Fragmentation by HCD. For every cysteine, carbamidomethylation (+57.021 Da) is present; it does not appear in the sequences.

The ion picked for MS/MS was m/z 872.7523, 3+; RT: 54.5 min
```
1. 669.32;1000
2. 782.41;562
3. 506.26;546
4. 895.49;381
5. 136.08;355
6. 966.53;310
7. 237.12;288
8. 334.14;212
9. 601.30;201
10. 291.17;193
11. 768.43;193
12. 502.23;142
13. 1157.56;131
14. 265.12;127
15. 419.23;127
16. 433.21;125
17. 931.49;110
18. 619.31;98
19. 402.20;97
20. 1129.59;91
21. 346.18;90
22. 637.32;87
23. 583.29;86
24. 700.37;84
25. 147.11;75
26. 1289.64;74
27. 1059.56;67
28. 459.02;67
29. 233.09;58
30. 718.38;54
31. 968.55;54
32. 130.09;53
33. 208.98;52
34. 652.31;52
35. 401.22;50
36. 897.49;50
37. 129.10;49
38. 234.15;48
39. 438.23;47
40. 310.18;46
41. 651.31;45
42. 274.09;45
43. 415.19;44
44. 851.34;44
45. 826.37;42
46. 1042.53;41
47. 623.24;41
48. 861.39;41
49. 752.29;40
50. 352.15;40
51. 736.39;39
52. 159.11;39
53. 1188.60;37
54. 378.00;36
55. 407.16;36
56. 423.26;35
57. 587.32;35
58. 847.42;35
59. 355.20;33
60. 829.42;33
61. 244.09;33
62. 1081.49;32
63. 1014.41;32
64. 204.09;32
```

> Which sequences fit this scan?
TYSVSVVETDYDQYALLYSQGSK
Estimated confidence: 0.99
Lower-ranked matches: none in contention

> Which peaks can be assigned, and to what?
y1-H2O 129.10, y1-NH3 130.09, Y immonium 136.08, y1 147.11, y2 234.15, a2 237.12, int. DQ 244.09, b2 265.12, y3 291.17, b3-H2O 334.14, b3 352.15, y4-H2O 401.22, y4-NH3 402.20, int. YDQ 407.16, y4 419.23, b4-H2O 433.21, y5 506.26, b6-H2O 619.31, b6 637.32, y6-H2O 651.31, y6 669.32, b7-H2O 718.38, b7 736.39, y7 782.41, b8-H2O 847.42, y8 895.49, y9 966.53, y10 1129.59

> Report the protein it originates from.
Prostaglandin-H2 D-isomerase (PTGDS, P41222), residues 115 to 137.

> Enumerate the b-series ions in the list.
b2, b3, b6 and b7.

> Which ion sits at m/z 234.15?
m/z: 234.15 | Ion: y2 | Description: the last 2 residues (SK), charge 1+

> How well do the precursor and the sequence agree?
A theoretical m/z of 872.7499 puts the error at +2.7 ppm.